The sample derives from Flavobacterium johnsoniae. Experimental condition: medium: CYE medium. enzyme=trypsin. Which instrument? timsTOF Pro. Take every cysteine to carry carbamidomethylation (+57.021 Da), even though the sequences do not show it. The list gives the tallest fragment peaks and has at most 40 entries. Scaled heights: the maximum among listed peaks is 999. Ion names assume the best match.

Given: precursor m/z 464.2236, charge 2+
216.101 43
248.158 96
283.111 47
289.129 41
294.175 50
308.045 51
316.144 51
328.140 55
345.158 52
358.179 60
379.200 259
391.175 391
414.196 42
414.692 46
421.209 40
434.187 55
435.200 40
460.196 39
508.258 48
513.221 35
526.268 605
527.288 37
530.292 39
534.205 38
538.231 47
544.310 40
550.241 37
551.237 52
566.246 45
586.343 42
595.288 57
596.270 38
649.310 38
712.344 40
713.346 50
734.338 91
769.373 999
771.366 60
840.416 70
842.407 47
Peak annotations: 248.16 is y2 +TK, 379.20 is y3 +M, 526.27 is y4 +F, 712.34 is y5 +W, 769.37 is y6 +G, 840.42 is y7 +A, 216.10 is b3 +SAG, 508.26 is y4-H2O, 391.18 is int(GWF), 566.25 is int(WFMT)
Peptide matches:
#1 SAGWFMTK (confident, 99%)
Modifications: none | Monoisotopic mass: 926.4320 Da | Precursor error: +0.7 ppm | Bonds covered: 6 of 7 | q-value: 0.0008 | Protein: Porin (SAMN05444388_101124, A0A1M5FVJ1) | Peptide ends: one end was not made by the enzyme | Residues the ladder does not order: T7-K8